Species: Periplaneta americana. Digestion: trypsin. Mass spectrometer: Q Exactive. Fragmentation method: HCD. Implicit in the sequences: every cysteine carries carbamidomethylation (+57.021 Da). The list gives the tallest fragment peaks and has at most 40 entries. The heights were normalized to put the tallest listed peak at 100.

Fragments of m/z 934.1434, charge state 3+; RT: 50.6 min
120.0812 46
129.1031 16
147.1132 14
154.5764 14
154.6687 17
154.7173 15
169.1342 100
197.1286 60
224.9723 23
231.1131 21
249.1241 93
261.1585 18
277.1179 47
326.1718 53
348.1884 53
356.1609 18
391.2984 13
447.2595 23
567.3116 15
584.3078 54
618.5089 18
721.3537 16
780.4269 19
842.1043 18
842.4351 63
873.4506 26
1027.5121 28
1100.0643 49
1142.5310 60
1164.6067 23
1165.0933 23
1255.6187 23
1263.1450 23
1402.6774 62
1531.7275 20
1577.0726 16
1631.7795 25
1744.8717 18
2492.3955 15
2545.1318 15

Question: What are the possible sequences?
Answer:
#1 EFPVEGALNVLTQFLDSNLEHVSNK: 0.99

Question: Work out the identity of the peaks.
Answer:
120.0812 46 immonium F
129.1031 16 y1-H2O
147.1132 14 y1
154.5764 14 ?
154.6687 17 ?
154.7173 15 ?
169.1342 100 internal PV-CO
197.1286 60 internal PV
224.9723 23 ?
231.1131 21 ?
249.1241 93 a2
261.1585 18 y2
277.1179 47 b2
326.1718 53 internal PVE
348.1884 53 y3
356.1609 18 b3-H2O
391.2984 13 ?
447.2595 23 y4
567.3116 15 internal PVEGAL
584.3078 54 y5
618.5089 18 ?
721.3537 16 ?
780.4269 19 ?
842.1043 18 y23+++
842.4351 63 ?
873.4506 26 ?
1027.5121 28 y9
1100.0643 49 y20++
1142.5310 60 y10
1164.6067 23 y21++
1165.0933 23 ?
1255.6187 23 y11
1263.1450 23 ?
1402.6774 62 y12
1531.7275 20 ?
1577.0726 16 ?
1631.7795 25 y14
1744.8717 18 y15
2492.3955 15 ?
2545.1318 15 ?